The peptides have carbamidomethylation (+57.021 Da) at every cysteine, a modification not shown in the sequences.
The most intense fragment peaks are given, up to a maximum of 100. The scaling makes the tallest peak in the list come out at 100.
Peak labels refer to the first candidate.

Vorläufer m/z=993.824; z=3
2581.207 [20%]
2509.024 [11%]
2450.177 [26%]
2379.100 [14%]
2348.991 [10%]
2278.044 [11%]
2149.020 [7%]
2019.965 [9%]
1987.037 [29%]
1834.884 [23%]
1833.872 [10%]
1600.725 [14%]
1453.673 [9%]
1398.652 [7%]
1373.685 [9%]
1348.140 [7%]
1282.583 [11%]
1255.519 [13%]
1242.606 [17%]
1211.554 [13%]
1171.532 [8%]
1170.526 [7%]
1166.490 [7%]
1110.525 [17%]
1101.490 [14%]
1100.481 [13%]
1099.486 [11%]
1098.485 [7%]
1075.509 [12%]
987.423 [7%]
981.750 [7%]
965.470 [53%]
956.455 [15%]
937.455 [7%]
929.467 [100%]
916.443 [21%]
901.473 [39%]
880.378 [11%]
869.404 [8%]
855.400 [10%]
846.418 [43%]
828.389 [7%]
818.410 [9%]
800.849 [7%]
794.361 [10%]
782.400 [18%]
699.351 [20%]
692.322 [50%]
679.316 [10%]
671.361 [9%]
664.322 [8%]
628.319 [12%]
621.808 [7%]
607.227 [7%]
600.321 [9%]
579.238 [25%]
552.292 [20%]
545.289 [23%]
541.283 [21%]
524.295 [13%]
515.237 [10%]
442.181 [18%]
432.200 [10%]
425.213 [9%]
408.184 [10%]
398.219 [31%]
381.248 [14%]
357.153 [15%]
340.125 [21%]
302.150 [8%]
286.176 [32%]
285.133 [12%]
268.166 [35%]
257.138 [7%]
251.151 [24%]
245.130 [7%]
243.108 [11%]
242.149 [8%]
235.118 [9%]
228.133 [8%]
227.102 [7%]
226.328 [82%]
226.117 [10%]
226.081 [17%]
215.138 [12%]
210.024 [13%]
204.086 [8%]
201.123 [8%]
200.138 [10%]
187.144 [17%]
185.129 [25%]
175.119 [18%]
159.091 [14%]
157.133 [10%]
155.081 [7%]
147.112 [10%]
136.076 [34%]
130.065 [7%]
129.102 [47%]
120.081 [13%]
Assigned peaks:
| m/z | ion |
|---|---|
| 120.081 | immonium F |
| 129.102 | y_1-H2O |
| 147.112 | y_1 |
| 157.133 | a_2 |
| 185.129 | b_2 |
| 268.166 | b_3-H2O |
| 286.176 | b_3 |
| 381.248 | b_4-H2O |
| 621.808 | b_12^2 |
| 828.389 | b_15^2 |
| 869.404 | y_15^2 |
| 1110.525 | y_10 |
| 1211.554 | y_11 |
| 1282.583 | y_23-NH3^2 |
| 1453.673 | y_13 |
| 1600.725 | y_14 |
| 1834.884 | y_16 |
| 2019.965 | y_18 |
| 2149.020 | y_19 |
| 2278.044 | y_20 |
| 2379.100 | y_21 |
| 2450.177 | y_22 |
| 2581.207 | y_23 |
Suggested sequence: LATLMATEEGKPHFELTSGSSVFHFDK - high, 99%
Modified residues: none | Formula: C134H203N33O42S | Monoisotopic mass: 2978.4484 Da | Bonds covered: 16 of 26 | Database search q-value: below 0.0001 | From protein: Histone-lysine N-methyltransferase SETD7 (Setd7, A0A8I6A0F7) | Location: 170-196 | Taxon: Rattus norvegicus | Precursor neutral mass: 2978.450 Da | Stretches of unproven order: L1-A2, G10-K11, S18-D26

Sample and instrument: Sample species: Rattus norvegicus. Sample conditions: strain: Brown Norway; material: visual cortex; treatment: orchiectomy. Digestion of the proteins employed trypsin. The data come from Orbitrap Exploris 480.